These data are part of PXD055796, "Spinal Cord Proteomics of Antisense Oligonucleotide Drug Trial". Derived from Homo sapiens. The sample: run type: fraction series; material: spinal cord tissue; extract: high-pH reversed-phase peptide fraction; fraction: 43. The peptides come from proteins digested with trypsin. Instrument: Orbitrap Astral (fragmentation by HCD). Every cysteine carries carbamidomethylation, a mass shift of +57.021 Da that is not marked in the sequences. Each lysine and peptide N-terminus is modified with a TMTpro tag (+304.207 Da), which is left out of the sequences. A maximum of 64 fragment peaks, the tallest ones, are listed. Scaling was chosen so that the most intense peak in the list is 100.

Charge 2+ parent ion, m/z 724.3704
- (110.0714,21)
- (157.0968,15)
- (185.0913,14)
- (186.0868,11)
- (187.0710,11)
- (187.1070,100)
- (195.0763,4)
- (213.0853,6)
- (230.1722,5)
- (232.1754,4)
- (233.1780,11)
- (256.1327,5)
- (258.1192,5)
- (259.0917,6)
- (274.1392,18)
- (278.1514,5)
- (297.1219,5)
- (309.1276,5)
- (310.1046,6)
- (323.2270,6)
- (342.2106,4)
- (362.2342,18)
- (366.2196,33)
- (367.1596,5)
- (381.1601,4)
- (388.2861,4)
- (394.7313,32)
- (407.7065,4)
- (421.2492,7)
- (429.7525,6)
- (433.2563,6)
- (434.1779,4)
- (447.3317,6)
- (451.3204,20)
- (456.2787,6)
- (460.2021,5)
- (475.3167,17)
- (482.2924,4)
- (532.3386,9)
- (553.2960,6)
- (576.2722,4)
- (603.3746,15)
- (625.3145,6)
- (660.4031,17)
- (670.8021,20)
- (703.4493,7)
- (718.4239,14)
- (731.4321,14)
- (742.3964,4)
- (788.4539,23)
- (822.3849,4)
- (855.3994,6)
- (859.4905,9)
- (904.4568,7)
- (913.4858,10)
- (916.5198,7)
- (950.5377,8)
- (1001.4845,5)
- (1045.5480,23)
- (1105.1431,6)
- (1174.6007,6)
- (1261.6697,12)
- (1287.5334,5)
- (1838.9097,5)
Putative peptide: GLGAGAGAGEESPA - 0.99
Chemical formula: C54[13C]7H99N15[15N]2O23
Calculated mass: 1446.7275 Da
Bond coverage: 12 of 13
Source protein: Membrane-associated progesterone receptor component 2 (PGRMC2, O15173)
Location: 79-92
Organism: Homo sapiens
Precursor neutral mass: 1446.726 Da
Specificity: one end was not made by the enzyme
Residues the ladder does not order: P13-A14
Fragment annotation:
- (110.0714,21) unknown
- (157.0968,15) int SP-28
- (185.0913,14) int SP
- (186.0868,11) int GAG
- (187.0710,11) int GE
- (187.1070,100) y2
- (195.0763,4) unknown
- (213.0853,6) unknown
- (230.1722,5) unknown
- (232.1754,4) unknown
- (233.1780,11) unknown
- (256.1327,5) unknown
- (258.1192,5) unknown
- (259.0917,6) int EE
- (274.1392,18) y3
- (278.1514,5) unknown
- (297.1219,5) unknown
- (309.1276,5) unknown
- (310.1046,6) unknown
- (323.2270,6) unknown
- (342.2106,4) unknown
- (362.2342,18) b1
- (366.2196,33) unknown
- (367.1596,5) unknown
- (381.1601,4) unknown
- (388.2861,4) unknown
- (394.7313,32) unknown
- (407.7065,4) unknown
- (421.2492,7) unknown
- (429.7525,6) unknown
- (433.2563,6) unknown
- (434.1779,4) unknown
- (447.3317,6) unknown
- (451.3204,20) unknown
- (456.2787,6) unknown
- (460.2021,5) unknown
- (475.3167,17) b2
- (482.2924,4) unknown
- (532.3386,9) b3
- (553.2960,6) unknown
- (576.2722,4) unknown
- (603.3746,15) b4
- (625.3145,6) unknown
- (660.4031,17) b5
- (670.8021,20) unknown
- (703.4493,7) unknown
- (718.4239,14) unknown
- (731.4321,14) b6
- (742.3964,4) unknown
- (788.4539,23) b7
- (822.3849,4) unknown
- (855.3994,6) unknown
- (859.4905,9) b8
- (904.4568,7) unknown
- (913.4858,10) unknown
- (916.5198,7) b9
- (950.5377,8) unknown
- (1001.4845,5) unknown
- (1045.5480,23) b10
- (1105.1431,6) unknown
- (1174.6007,6) b11
- (1261.6697,12) unknown
- (1287.5334,5) unknown
- (1838.9097,5) unknown